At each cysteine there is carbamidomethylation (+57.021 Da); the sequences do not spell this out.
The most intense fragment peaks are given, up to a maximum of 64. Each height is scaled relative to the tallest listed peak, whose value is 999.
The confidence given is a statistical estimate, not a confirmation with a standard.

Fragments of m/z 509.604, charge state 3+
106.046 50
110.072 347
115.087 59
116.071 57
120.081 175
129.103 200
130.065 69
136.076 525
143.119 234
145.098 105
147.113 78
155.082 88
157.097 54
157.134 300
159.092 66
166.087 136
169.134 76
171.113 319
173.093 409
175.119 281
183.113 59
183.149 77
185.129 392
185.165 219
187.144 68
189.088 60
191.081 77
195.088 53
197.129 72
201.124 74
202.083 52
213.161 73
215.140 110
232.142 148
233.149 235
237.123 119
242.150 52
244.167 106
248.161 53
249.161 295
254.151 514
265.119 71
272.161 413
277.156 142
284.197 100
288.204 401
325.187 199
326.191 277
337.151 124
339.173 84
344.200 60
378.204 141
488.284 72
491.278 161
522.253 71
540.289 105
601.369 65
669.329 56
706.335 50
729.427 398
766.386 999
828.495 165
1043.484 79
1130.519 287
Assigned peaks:
imm(H) 110.072
imm(Y) 136.076
a_2 157.134
y_1 175.119
b_2 185.129
int. SGG 202.083
b_3 284.197
y_2 288.204
y_9^2+ 522.253
y_4 540.289
y_5 669.329
y_6 766.386
y_9 1043.484
y_10 1130.519
Putative peptide: LAVLSGGYPEHDLR [99%]
Calculated mass: 1525.7889 Da
Termini: one end was not made by the enzyme
Residues the ladder does not order: L1-A2, G6-Y8, H11-D12

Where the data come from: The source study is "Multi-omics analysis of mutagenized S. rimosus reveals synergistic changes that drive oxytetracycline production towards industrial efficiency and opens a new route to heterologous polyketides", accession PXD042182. The sample was obtained from Streptomyces rimosus subsp. rimosus. The sample: material: cells. Digested with trypsin. Note that the instrument was Q Exactive HF. The peak lists were processed by MaxQuant, which moves fragments of known charge to their 1+ m/z.